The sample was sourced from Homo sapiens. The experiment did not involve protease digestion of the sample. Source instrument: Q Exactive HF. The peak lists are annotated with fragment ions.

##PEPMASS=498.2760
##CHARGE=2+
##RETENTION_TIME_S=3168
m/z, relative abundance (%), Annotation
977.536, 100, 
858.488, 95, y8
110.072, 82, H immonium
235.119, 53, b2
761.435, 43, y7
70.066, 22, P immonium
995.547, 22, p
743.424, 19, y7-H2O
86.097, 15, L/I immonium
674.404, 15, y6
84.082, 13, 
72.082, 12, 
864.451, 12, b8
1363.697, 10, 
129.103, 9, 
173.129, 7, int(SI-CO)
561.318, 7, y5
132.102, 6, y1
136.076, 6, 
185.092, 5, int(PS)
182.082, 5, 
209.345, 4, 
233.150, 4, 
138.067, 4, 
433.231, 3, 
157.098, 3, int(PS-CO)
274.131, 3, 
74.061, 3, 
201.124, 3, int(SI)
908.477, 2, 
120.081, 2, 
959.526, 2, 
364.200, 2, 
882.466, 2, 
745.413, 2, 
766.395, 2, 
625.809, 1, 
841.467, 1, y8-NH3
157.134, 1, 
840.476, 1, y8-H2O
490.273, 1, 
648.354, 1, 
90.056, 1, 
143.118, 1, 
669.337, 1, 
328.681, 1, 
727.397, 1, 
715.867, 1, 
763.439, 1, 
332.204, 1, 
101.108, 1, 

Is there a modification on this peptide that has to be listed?
No, there is none to report.

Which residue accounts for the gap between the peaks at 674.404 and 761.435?
They sit 87.031 apart, and that matches serine (S) (residue mass 87.032).

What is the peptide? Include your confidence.
HPSIMRAAL
Confidence: 0.99
Also possible: none found

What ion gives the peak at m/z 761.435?
m/z 761.435 is identified as y7, representing the last 7 residues (SIMRAAL), charge 1+.